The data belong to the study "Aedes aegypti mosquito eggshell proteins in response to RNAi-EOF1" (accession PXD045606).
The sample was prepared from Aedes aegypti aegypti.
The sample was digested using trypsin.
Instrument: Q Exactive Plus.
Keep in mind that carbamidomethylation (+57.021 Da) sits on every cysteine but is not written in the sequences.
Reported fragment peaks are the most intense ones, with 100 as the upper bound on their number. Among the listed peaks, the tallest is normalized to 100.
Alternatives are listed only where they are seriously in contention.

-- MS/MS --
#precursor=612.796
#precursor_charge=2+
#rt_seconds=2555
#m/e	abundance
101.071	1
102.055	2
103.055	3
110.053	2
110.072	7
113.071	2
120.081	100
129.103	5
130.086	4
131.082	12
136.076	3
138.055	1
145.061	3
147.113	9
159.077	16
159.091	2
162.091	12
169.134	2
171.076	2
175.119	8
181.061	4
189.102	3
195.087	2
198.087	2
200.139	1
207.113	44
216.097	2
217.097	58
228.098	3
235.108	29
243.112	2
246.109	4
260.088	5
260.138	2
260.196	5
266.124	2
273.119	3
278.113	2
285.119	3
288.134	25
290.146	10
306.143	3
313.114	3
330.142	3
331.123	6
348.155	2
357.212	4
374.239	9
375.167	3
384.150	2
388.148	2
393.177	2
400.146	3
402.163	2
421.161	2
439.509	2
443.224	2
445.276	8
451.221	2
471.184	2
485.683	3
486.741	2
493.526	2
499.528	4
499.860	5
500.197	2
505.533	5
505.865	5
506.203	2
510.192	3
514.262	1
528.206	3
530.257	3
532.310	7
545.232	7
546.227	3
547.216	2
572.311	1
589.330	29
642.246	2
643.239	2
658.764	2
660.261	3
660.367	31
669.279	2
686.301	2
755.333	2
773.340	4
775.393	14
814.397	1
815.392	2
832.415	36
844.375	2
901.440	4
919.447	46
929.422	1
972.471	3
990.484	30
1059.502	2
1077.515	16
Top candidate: FSASGDAGSANIK
Assignment confidence: almost certain, 99%
Mods: none; Monoisotopic mass: 1223.5782 Da; Intensity explained: 78%; Cleavages seen: 12 of 12; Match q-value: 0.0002; Observed mass: 1223.577 Da; Residues whose order the peaks leave open: none
Peak annotations: 120.081 = F immonium; 129.103 = y1-H2O; 130.086 = y1-NH3; 131.082 = internal SA-CO; 145.061 = internal SG; 147.113 = y1; 159.077 = internal SA; 198.087 = internal ASG-H2O; 207.113 = a2; 216.097 = internal ASG; 217.097 = b2-H2O; 228.098 = internal SAS-H2O; 235.108 = b2; 246.109 = internal SAS; 260.088 = internal SGD; 260.196 = y2; 273.119 = internal SAN; 288.134 = b3-H2O; 306.143 = b3; 330.142 = internal GSAN; 331.123 = internal ASGD; 357.212 = y3-NH3; 374.239 = y3; 375.167 = b4-H2O; 393.177 = b4; 445.276 = y4; 451.221 = y10-H2O^2; 486.741 = y11-H2O^2; 530.257 = y12-H2O^2; 532.310 = y5; 547.216 = b6-H2O; 589.330 = y6; 660.367 = y7; 775.393 = y8; 814.397 = y9-H2O; 815.392 = y9-NH3; 832.415 = y9; 901.440 = y10-H2O; 919.447 = y10; 972.471 = y11-H2O; 990.484 = y11; 1059.502 = y12-H2O; 1077.515 = y12